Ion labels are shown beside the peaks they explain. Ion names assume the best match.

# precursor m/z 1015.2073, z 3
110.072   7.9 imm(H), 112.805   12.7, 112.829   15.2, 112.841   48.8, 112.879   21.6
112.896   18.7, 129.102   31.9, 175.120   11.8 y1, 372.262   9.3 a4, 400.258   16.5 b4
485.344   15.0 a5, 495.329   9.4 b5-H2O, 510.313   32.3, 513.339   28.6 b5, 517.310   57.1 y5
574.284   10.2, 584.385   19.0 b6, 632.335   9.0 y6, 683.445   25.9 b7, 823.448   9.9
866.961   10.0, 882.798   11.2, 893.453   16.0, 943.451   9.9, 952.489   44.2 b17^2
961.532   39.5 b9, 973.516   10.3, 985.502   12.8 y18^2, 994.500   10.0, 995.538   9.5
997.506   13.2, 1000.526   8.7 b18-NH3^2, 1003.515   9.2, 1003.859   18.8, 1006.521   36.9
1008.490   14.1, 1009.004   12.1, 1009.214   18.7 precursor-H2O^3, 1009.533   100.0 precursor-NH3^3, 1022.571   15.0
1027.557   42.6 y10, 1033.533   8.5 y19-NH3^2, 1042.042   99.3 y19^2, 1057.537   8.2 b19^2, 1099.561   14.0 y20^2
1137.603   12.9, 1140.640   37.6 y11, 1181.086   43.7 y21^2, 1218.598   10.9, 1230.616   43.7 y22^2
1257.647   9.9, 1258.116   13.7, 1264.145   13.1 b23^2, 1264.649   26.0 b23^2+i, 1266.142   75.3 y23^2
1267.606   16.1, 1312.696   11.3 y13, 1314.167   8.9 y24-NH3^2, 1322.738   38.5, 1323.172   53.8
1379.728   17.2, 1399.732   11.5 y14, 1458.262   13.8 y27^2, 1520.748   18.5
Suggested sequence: KGTLLAVYDIRYNHSGDLPANIDVGVSR (99%)
Modified residues: none | Chemical formula: C134H215N39O42 | Intensity explained: 60% | Bonds covered: 16 of 27 | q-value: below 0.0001 | Protein's organism: Akkermansia muciniphila | Precursor neutral mass: 3042.600 Da

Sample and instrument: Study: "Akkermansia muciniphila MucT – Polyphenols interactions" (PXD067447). The sample was prepared from Akkermansia muciniphila ATCC BAA-835. Recorded for this sample: strain: MucT (ATCC BAA-835); material: cells; medium: basal medium; treatment: vehicle control; time: 12 h. The digesting enzyme was trypsin. Instrument: Orbitrap Exploris 480; fragmentation: HCD.